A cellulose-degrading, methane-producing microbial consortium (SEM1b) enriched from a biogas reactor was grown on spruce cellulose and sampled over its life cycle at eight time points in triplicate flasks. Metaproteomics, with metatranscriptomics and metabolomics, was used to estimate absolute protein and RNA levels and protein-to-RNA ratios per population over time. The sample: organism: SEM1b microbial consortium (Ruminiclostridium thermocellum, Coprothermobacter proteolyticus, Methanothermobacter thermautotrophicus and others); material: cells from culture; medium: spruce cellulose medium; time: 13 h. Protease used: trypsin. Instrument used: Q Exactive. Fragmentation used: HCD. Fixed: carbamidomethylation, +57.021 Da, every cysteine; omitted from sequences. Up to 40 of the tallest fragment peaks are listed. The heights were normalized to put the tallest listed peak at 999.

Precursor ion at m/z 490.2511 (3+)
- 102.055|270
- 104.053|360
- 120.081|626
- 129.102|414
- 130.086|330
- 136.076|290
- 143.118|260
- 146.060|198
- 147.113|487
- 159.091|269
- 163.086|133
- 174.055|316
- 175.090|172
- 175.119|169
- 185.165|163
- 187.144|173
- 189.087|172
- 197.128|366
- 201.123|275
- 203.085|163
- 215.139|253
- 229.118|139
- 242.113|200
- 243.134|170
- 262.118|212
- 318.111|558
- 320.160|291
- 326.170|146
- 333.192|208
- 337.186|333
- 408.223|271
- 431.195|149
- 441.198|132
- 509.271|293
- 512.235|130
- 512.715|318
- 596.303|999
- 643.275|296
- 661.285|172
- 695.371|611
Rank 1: MADLETIVSTAW(kyn)K (0.90)
Modifications: oxidation to kynurenine on W12
Formula: C64H105N15O22S
Error: +2.4 ppm
Bond coverage: 10 of 12
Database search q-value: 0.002
Protein match: UDP-glucose 4-epimerase (Cthe_0186, A3DBU8)
Organism: Acetivibrio thermocellus
Neutral mass: 1467.731 Da
Assignments: immonium E at 102.055, immonium M at 104.053, y1-H2O at 129.102, y1-NH3 at 130.086, y1 at 147.113, immonium W at 159.091, a2 at 175.090, TI-CO internal at 187.144, ST internal at 189.087, TI-H2O internal at 197.128, DL-CO internal at 201.123, b2 at 203.085, TI internal at 215.139, DL internal at 229.118, LE internal at 243.134, AW(kyn) internal at 262.118, b3 at 318.111, y2-NH3 at 320.160, y2 at 337.186, y3 at 408.223, b4 at 431.195, y4 at 509.271, y5 at 596.303, b6-H2O at 643.275, b6 at 661.285, y6 at 695.371